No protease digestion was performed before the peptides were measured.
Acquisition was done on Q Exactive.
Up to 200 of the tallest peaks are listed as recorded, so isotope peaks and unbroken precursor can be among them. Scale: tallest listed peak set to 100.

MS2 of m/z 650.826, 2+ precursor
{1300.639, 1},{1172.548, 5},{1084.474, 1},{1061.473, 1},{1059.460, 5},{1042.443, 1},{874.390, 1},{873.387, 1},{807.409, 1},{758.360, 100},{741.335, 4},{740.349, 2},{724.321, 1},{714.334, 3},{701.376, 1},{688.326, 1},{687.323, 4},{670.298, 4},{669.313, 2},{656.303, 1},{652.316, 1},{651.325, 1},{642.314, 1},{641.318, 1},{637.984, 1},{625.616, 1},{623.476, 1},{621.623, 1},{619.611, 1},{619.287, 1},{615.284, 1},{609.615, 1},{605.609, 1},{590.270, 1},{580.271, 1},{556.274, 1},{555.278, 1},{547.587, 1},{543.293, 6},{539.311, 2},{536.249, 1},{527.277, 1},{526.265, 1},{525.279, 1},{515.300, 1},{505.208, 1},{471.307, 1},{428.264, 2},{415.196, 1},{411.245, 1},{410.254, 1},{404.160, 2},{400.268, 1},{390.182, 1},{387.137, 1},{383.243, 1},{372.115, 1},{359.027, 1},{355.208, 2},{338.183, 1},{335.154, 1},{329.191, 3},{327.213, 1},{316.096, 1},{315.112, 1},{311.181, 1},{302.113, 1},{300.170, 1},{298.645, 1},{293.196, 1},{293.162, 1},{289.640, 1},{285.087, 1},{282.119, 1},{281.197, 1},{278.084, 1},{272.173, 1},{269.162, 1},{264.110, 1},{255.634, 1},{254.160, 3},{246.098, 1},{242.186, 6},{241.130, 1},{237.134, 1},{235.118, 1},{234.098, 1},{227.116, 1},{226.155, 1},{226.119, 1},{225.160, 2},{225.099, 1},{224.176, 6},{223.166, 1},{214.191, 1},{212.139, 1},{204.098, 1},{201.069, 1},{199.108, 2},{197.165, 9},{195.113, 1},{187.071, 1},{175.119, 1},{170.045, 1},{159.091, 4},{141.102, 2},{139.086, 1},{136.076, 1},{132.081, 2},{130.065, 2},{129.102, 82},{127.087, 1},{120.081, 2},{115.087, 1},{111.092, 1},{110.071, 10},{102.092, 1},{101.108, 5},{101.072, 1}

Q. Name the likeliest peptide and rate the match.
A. KLWDPRTPCNA
Confidence in the match: 99%

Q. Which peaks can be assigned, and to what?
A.
m/z 101.11: a1
m/z 159.09: immonium W
m/z 187.07: y2-17
m/z 199.11: internal TP
m/z 201.07: internal PC
m/z 204.10: y2
m/z 214.19: a2
m/z 224.18: b2-18
m/z 225.16: b2-17
m/z 242.19: b2
m/z 254.16: internal PR
m/z 272.17: internal LW-28
m/z 300.17: internal LW
m/z 302.11: internal WD
m/z 315.11: internal PCN
m/z 355.21: internal PRT
m/z 387.14: y4-17
m/z 400.27: a3
m/z 404.16: y4
m/z 410.25: b3-18
m/z 415.20: internal LWD
m/z 428.26: b3
m/z 505.21: y5
m/z 515.30: a4
m/z 525.28: b4-18
m/z 526.27: b4-17
m/z 543.29: b4
m/z 642.31: parent-17(2+)
m/z 669.31: internal PRTPCN
m/z 740.35: y7-18
m/z 741.34: y7-17
m/z 758.36: y7
m/z 873.39: y8
m/z 874.39: y8+i
m/z 1042.44: y9-17
m/z 1059.46: y9
m/z 1172.55: y10
m/z 1300.64: parent

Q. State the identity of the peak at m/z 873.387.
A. Ion: y8. m/z: 873.387. Corresponds to the last 8 residues (DPRTPCNA), charge 1+.